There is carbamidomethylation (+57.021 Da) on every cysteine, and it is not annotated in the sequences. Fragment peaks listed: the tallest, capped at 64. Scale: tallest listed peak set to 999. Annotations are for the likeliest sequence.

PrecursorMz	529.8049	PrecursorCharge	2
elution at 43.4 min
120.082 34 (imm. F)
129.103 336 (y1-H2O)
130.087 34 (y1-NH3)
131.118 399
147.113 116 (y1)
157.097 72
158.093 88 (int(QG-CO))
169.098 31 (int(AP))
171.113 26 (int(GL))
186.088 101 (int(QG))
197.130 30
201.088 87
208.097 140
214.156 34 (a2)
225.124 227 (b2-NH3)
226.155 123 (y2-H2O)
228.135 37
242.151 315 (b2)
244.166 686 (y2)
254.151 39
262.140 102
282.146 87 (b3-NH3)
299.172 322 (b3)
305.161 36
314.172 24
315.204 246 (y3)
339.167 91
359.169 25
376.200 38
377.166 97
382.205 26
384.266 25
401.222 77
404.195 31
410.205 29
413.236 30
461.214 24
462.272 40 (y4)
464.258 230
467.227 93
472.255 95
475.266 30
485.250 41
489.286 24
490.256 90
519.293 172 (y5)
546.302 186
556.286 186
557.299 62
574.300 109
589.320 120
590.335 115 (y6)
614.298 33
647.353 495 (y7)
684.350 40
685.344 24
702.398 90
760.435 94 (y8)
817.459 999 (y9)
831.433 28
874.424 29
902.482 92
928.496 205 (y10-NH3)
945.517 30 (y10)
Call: IQGLGAGFAPK
Estimated confidence: very high
Mods: none | Molecular formula: C49H79N13O13 | Calculated mass: 1057.5920 Da | Intensity explained: 62% | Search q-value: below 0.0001 | Protein: cysteine synthase (BAB1_1968, Q2YLV2) | Position in protein: 236-246 | Precursor neutral mass: 1057.595 Da
Likely interfering peptide: GVAEIVIDDK, 2+, precursor 529.79. Ions: b2 157.10, b3 228.14, y2 262.14, y3 377.17, y4 490.26, y5 589.32, y8 902.48

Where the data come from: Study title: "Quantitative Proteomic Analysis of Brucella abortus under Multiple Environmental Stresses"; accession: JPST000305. Source species: Brucella abortus. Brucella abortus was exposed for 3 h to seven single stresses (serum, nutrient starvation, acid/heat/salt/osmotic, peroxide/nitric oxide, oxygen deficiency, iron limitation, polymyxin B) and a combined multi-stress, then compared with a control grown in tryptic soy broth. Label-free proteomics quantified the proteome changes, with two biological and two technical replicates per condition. Experimental condition: strain: 104-M; material: cells. The digest was prepared with trypsin. Instrument = Q Exactive.